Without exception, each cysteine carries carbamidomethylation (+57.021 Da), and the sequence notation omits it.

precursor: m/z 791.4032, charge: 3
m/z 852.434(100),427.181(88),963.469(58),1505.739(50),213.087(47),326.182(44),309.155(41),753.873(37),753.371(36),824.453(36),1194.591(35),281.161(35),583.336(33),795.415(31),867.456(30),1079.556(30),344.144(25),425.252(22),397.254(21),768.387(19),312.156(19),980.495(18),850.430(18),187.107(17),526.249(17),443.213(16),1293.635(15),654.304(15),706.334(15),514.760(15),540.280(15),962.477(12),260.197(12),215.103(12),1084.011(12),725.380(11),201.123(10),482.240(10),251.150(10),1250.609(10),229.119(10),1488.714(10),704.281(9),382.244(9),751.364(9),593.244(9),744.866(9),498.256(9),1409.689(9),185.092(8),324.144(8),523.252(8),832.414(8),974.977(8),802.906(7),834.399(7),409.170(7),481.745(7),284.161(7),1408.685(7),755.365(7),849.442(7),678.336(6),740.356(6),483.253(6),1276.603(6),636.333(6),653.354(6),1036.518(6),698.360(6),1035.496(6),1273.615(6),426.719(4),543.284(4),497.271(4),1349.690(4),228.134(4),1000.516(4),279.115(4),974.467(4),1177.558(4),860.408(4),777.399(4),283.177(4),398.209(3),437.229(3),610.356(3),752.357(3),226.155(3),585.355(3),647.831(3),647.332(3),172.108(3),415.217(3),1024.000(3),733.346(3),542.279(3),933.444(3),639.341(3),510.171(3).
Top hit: (+43.01)-GPKVDIDVPDVDVQGPDWHLK
Match probability: 0.99
Not ruled out: none in contention
Modifications: carbamylation on the N-terminus
Chemical formula: C106H162N28O34
Explained intensity: 77%
Protein: Neuroblast differentiation-associated protein AHNAK (AHNAK, Q09666)
Residues: 4167-4187
Taxon: Homo sapiens
Precursor neutral mass: 2371.188 Da
Order taken from the database: G1-K3, D10-V11, L20-K21
Explained peaks:
260.197: y2
397.254: y3
583.336: y4
698.360: y5
795.415: y6
398.209: y6²⁺
852.434: y7
426.719: y7²⁺
980.495: y8
1194.591: y10
1408.685: y12
1505.739: y13
753.371: y13²⁺
802.906: y14²⁺
860.408: y15²⁺
974.467: y17²⁺
1024.000: y18²⁺
326.182: b3
425.252: b4
540.280: b5
653.354: b6
768.387: b7
867.456: b8
1293.635: b12
777.399: y6-H2O
962.477: y8-H2O
963.469: y8-NH3
481.745: y8-H2O²⁺
482.240: y8-NH3²⁺
1177.558: y10-NH3
1488.714: y13-NH3
744.866: y13-NH3²⁺
309.155: b3-NH3
523.252: b5-NH3
636.333: b6-NH3
751.364: b7-NH3
849.442: b8-H2O
850.430: b8-NH3
1276.603: b12-NH3
185.092: int(PD-CO)
187.107: int(VD-CO)
201.123: int(DI-CO)
213.087: int(PD)
215.103: int(VD)
226.155: int(PK)
228.134: int(VQ)
229.119: int(DI)
251.150: int(HL)
312.156: int(DVP)
324.144: int(WH)
344.144: int(DID)
427.181: int(DVPD)
437.229: int(WHL)
443.213: int(VDID)
526.249: int(PDVDV)
654.304: int(PDVDVQ)
753.873: y13²⁺ isotope
974.977: y17²⁺ isotope
1409.689: y12 isotope

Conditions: Species sampled: Homo sapiens. The sample: strain: LoVo. The protein sample was treated with trypsin for digestion. Fragmentation used: HCD.